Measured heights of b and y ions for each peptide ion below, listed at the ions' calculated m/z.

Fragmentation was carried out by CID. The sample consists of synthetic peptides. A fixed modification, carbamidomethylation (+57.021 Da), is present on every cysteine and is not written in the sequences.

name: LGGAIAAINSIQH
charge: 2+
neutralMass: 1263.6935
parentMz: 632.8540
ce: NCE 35
m_z: [228.134, 284.135, 299.171, 356.193, 397.219, 412.255, 483.293, 484.251, 519.291, 547.801, 554.330, 576.312, 598.294, 667.414, 711.378, 781.457, 782.416, 853.453, 868.489, 966.537, 981.573, 1037.574, 1109.631]
h: [30, 30, 190, 20, 140, 230, 210, 250, 30, 30, 300, 100, 450, 220, 430, 100, 630, 1000, 100, 200, 140, 10, 40]
label: ["b3", "y2", "b4", "y6++", "y3", "b5", "b6", "y4", "y10++", "y11++", "b7", "y12++", "y5", "b8", "y6", "b9", "y7", "y8", "b10", "y9", "b11", "y10", "b12"]

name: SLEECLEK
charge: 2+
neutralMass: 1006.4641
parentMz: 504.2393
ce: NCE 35
m_z: [201.123, 276.155, 330.166, 389.239, 404.181, 459.209, 460.723, 549.270, 678.313, 732.323, 807.355, 861.366]
h: [240, 40, 60, 20, 60, 20, 40, 60, 250, 20, 1000, 60]
label: ["b2", "y2", "b3", "y3", "y6++", "b4", "y7++", "y4", "y5", "b6", "y6", "b7"]

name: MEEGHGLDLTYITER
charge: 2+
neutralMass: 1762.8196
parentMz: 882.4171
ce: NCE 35
m_z: [390.133, 405.209, 435.177, 447.154, 448.248, 518.293, 584.213, 590.814, 623.774, 641.235, 659.344, 681.357, 687.854, 752.376, 754.319, 782.404, 816.897, 869.346, 895.488, 982.430, 1010.515, 1083.478, 1123.599, 1180.621, 1246.541, 1317.680, 1359.625, 1374.701, 1460.673, 1503.744, 1589.715]
h: [20, 110, 10, 10, 10, 90, 220, 30, 60, 130, 340, 190, 190, 370, 190, 280, 70, 280, 430, 130, 490, 70, 300, 1000, 70, 80, 130, 60, 20, 20, 60]
label: ["b3", "y3", "b8++", "b4", "y7++", "y4", "b5", "y10++", "b11++", "b6", "y11++", "y5", "y12++", "y13++", "b7", "y6", "y14++", "b8", "y7", "b9", "y8", "b10", "y9", "y10", "b11", "y11", "b12", "y12", "b13", "y13", "b14"]

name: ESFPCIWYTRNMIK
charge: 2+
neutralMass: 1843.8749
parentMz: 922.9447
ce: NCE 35
m_z: [391.237, 461.203, 463.250, 505.280, 612.832, 621.234, 661.381, 670.808, 692.847, 727.830, 734.318, 741.373, 762.429, 793.350, 814.907, 849.892, 858.423, 925.492, 1083.460, 1111.572, 1224.656, 1340.609, 1384.686, 1454.652, 1481.739, 1585.693, 1698.777]
h: [20, 20, 10, 40, 30, 40, 120, 20, 30, 40, 60, 1000, 190, 80, 380, 100, 290, 20, 30, 570, 120, 50, 60, 40, 190, 140, 170]
label: ["y3", "b4", "y7++", "y4", "y9++", "b5", "y5", "b10++", "y10++", "b11++", "b6", "y11++", "y6", "b12++", "y12++", "b13++", "y13++", "y7", "b8", "y8", "y9", "b10", "y10", "b11", "y11", "b12", "b13"]

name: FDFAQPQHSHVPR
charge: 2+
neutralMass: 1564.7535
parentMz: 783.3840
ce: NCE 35
m_z: [263.103, 272.172, 371.240, 410.171, 479.254, 481.208, 508.299, 543.284, 578.802, 595.331, 609.267, 652.336, 706.320, 709.850, 732.390, 860.449, 957.501, 971.437, 1058.469, 1085.560, 1156.597, 1195.528, 1294.596]
h: [20, 120, 40, 80, 80, 70, 60, 20, 70, 170, 100, 720, 10, 30, 100, 20, 1000, 80, 40, 70, 20, 70, 200]
label: ["b2", "y2", "y3", "b3", "y8++", "b4", "y4", "y9++", "y10++", "y5", "b5", "y11++", "b6", "y12++", "y6", "y7", "y8", "b8", "b9", "y9", "y10", "b10", "b11"]

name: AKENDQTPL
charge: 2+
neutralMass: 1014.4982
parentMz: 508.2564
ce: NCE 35
m_z: [200.139, 229.155, 329.182, 330.202, 442.709, 443.225, 458.261, 558.252, 573.288, 686.310, 687.331, 787.358, 816.373]
h: [47, 779, 12, 256, 105, 81, 35, 58, 23, 198, 70, 1000, 58]
label: ["b2", "y2", "b3", "y3", "b8++", "b4", "y4", "b5", "y5", "b6", "y6", "b7", "y7"]

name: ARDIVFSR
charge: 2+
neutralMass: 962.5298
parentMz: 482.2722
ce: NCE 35
m_z: [175.119, 228.146, 254.648, 262.151, 343.172, 409.219, 446.754, 456.257, 508.288, 555.325, 621.372, 702.393, 736.399, 789.425]
h: [250, 210, 10, 100, 470, 370, 90, 150, 440, 500, 760, 500, 1000, 370]
label: ["y1", "b2", "y4++", "y2", "b3", "y3", "y7++", "b4", "y4", "b5", "y5", "b6", "y6", "b7"]

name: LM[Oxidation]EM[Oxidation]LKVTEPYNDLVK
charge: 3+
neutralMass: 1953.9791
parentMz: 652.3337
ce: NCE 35
m_z: [246.181, 261.127, 294.671, 359.265, 376.203, 389.696, 390.169, 424.729, 439.230, 474.292, 489.251, 537.205, 554.275, 588.335, 589.309, 602.801, 684.333, 709.898, 741.354, 751.398, 778.384, 783.416, 798.868, 847.937, 848.451, 855.410, 877.452, 904.944, 921.455, 977.494, 978.500, 1078.542, 1107.542, 1177.610, 1204.595]
h: [26, 52, 39, 39, 26, 52, 52, 416, 52, 39, 78, 208, 130, 208, 78, 104, 26, 52, 39, 104, 78, 130, 117, 571, 1000, 78, 104, 65, 130, 117, 91, 65, 130, 13, 13]
label: ["y2", "b2", "y5++", "y3", "y6++", "b6++", "b3", "y7++", "b7++", "y4", "y8++", "b4", "b9++", "y5", "y10++", "b10++", "b11++", "y12++", "b12++", "y6", "b6", "y13++", "b13++", "y14++", "y7", "b14++", "b7", "b15++", "y15++", "y8", "b8", "y9", "b9", "y10", "b10"]

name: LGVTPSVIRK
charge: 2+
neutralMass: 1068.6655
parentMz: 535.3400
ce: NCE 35
m_z: [171.113, 270.181, 301.703, 303.214, 350.229, 371.229, 400.753, 416.298, 450.287, 462.287, 468.282, 478.798, 515.366, 602.398, 654.382, 699.451, 767.466, 800.499, 899.567, 923.567, 956.589]
h: [30, 60, 10, 40, 120, 170, 350, 50, 170, 40, 10, 200, 60, 60, 20, 1000, 10, 200, 20, 30, 20]
label: ["b2", "b3", "y5++", "y2", "y6++", "b4", "y7++", "y3", "y8++", "b9++", "b5", "y9++", "y4", "y5", "b7", "y6", "b8", "y7", "y8", "b9", "y9"]

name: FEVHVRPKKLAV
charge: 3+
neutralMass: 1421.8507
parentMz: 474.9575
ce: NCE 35
m_z: [189.123, 277.118, 302.207, 328.229, 376.187, 384.711, 406.279, 430.302, 455.813, 513.246, 524.343, 561.333, 573.877, 612.314, 617.875, 638.398, 653.393, 655.450]
h: [10, 290, 10, 20, 40, 90, 70, 50, 210, 30, 330, 60, 1000, 30, 60, 230, 200, 70]
label: ["y2", "b2", "y3", "y6++", "b3", "b6++", "y7++", "y4", "y8++", "b4", "y9++", "b9++", "y10++", "b5", "b10++", "y11++", "b11++", "y6"]

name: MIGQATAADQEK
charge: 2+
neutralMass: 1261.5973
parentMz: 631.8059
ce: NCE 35
m_z: [245.132, 276.155, 302.153, 404.214, 430.212, 501.249, 509.744, 519.241, 566.286, 590.278, 602.297, 661.315, 673.334, 744.371, 762.363, 833.400, 859.398, 961.458, 987.456, 1018.480, 1116.499, 1131.564]
h: [210, 10, 40, 70, 170, 320, 120, 210, 90, 290, 80, 330, 100, 100, 560, 600, 80, 70, 20, 1000, 50, 30]
label: ["b2", "y2", "b3", "y3", "b4", "b5", "y10++", "y4", "y11++", "y5", "b6", "y6", "b7", "b8", "y7", "y8", "b9", "y9", "b10", "y10", "b11", "y11"]